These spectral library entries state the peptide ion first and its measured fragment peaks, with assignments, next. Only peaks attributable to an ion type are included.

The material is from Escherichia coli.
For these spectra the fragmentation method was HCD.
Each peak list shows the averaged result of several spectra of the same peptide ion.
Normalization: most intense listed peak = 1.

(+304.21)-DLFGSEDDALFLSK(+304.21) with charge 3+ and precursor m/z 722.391
102.056 [0.28] = imm(E)
305.210 [0.31] = whole tag
420.240 [0.46] = b1+
451.315 [1.00] = y1+
533.324 [0.43] = b2+
538.350 [0.90] = y2+
651.432 [0.49] = y3+
680.389 [0.37] = b3+
737.407 [0.24] = b4+
798.499 [0.24] = y4+
824.430 [0.15] = b5+
953.462 [0.16] = b6+
1183.544 [0.33] = b8+
1184.532 [0.18] = b8+ isotope
1254.575 [0.58] = b9+
1367.645 [0.18] = b10+
Estimated probability: 0.99

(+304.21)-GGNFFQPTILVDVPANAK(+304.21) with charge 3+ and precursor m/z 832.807
101.072 [0.14] = imm(Q)
283.143 [0.09] = int(PAN)
294.184 [0.18] = int(PTI-H2O)
305.212 [0.17] = whole tag
312.194 [0.14] = int(PTI)
328.191 [0.10] = int(LVD)
402.750 [0.14] = y5++
451.319 [0.29] = y1+
522.359 [0.12] = y2+
533.301 [0.24] = b3+
636.401 [0.16] = y3+
652.378 [0.08] = a4+
680.370 [0.50] = b4+
707.439 [0.09] = y4+
799.450 [0.08] = a5+
804.493 [0.84] = y5+
827.440 [0.36] = b5+
903.565 [0.08] = y6+
927.506 [0.09] = a6+
955.500 [1.00] = b6+
1018.581 [0.19] = y7+
1135.592 [0.17] = b8-H2O+
1153.604 [0.12] = b8+
Estimated probability: 0.99

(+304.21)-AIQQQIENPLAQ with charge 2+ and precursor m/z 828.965
101.072 [0.37] = imm(Q)
102.056 [0.27] = imm(E)
130.051 [0.41] = y1-NH3+
147.077 [0.72] = y1+
201.087 [0.31] = y2-NH3+
218.114 [0.64] = y2+
282.182 [0.32] = int(PLA)
305.211 [0.61] = whole tag
376.247 [1.00] = b1+
428.251 [0.40] = y4+
489.332 [0.81] = b2+
617.393 [0.60] = b3+
745.451 [0.43] = b4+
873.506 [0.94] = b5+
986.593 [0.34] = b6+
1115.621 [0.25] = b7+
1229.680 [0.82] = b8+
Estimated probability: 0.99

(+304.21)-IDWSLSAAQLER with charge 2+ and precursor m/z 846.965
101.072 [0.14] = imm(Q)
102.056 [0.09] = imm(E)
158.093 [0.13] = y1-NH3+
159.093 [0.20] = imm(W)
175.120 [1.00] = y1+
304.164 [0.06] = y2+
305.211 [0.40] = whole tag
358.168 [0.06] = int(SAAQ)
390.301 [0.18] = a1+
400.223 [0.07] = y3-NH3+
417.248 [0.06] = y3+
418.297 [0.76] = b1+
533.324 [0.92] = b2+
616.338 [0.09] = y5+
687.380 [0.08] = y6+
719.399 [0.14] = b3+
774.415 [0.22] = y7+
806.435 [0.10] = b4+
838.457 [0.07] = prec-NH3++
887.500 [0.13] = y8+
919.521 [0.05] = b5+
974.532 [0.37] = y9+
1160.615 [0.86] = y10+
1275.643 [0.73] = y11+
Estimated probability: 0.99